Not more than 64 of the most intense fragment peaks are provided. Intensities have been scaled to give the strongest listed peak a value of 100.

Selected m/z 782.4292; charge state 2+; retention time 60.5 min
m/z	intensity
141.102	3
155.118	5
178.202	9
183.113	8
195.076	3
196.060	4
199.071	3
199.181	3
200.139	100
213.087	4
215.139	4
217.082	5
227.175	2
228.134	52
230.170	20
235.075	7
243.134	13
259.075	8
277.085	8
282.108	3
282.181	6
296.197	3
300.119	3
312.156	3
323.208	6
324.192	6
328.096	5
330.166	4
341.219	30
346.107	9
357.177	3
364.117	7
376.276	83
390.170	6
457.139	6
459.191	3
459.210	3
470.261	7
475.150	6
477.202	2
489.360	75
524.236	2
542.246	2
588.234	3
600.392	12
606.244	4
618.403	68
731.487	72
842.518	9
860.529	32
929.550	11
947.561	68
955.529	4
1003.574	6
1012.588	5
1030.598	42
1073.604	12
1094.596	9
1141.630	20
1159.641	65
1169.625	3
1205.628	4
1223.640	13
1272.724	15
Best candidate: NLIEM[+15.9949]SELEIK[+229.1629]
Estimated probability: 99%
Precursor mass error: +0.6 ppm; Species: Mus musculus; Stretches of unproven order: N1-L2
Labelled peaks: 199.071 is SE-H2O internal | 199.181 is LI-CO internal | 200.139 is a2 | 215.139 is IE-CO internal | 217.082 is SE internal | 227.175 is LI internal | 228.134 is b2 | 230.170 is whole tag | 235.075 is M[+15.9949]S internal | 243.134 is IE internal | 259.075 is EM[+15.9949]-H2O internal | 277.085 is EM[+15.9949] internal | 312.156 is SEL-H2O internal | 323.208 is b3-H2O | 324.192 is b3-NH3 | 330.166 is SEL internal | 341.219 is b3 | 346.107 is EM[+15.9949]S-H2O internal | 364.117 is EM[+15.9949]S internal | 376.276 is y1 | 390.170 is IEM[+15.9949] internal | 459.210 is SELE internal | 470.261 is b4 | 477.202 is IEM[+15.9949]S internal | 489.360 is y2 | 600.392 is y3-H2O | 618.403 is y3 | 731.487 is y4 | 842.518 is y5-H2O | 860.529 is y5 | 929.550 is y6-H2O | 947.561 is y6 | 1030.598 is y7-CH4SO | 1094.596 is y7 | 1159.641 is y8-CH4SO | 1205.628 is y8-H2O | 1223.640 is y8 | 1272.724 is y9-CH4SO

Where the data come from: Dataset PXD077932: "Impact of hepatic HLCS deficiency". Sample species: Mus musculus. Sample details: run type: fraction series; material: liver; genotype: Hlcs floxed; time: 24 h fasted; tmt mix: eGFP-injected control and iCre-injected Hlcs liver knockout; fraction: 22. Proteins were cut into peptides with trypsin. MS instrument: Orbitrap Fusion Lumos | fragmentation: HCD.